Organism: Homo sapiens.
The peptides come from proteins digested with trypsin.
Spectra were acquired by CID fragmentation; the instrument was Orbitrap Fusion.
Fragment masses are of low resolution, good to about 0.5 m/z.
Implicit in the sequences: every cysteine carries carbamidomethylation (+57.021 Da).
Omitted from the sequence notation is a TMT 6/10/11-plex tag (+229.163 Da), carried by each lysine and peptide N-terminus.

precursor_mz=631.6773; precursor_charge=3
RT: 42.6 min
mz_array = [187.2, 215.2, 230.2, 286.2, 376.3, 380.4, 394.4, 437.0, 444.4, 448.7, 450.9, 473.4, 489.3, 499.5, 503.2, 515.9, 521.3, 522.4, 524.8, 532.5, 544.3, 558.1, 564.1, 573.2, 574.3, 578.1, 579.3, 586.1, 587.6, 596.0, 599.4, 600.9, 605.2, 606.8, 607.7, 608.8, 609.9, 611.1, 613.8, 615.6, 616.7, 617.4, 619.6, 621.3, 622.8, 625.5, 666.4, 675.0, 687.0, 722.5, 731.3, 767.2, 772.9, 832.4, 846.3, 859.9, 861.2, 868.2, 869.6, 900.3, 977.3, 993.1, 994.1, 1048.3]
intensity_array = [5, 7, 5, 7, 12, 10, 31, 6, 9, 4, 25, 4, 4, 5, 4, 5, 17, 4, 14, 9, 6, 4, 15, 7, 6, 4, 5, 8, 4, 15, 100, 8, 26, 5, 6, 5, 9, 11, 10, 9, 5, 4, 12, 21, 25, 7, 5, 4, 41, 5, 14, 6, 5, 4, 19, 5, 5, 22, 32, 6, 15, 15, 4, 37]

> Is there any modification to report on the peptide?
No, none.

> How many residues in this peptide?
13 amino acid residues.

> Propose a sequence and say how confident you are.
1. AKELPEMDATSSR [99%]

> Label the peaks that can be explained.
b3 2+ at 394.4, y8 2+ at 448.7, b4 2+ at 450.9, y5-H2O at 503.2, y5 at 521.3, y5 isotope at 522.4, b6 2+ at 564.1, b8 2+ at 687.0, b9 2+ at 722.5, y7 at 767.2, b10 2+ at 772.9, b12 2+ at 859.9

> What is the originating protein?
C-Jun-amino-terminal kinase-interacting protein 3 (MAPK8IP3, Q9UPT6), residues 760 to 772.

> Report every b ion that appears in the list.
b3, b4, b6, b8, b9, b10 and b12.

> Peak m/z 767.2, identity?
The peak at m/z 767.2 is the ion y7, which here means the last 7 residues (MDATSSR), charge 1+.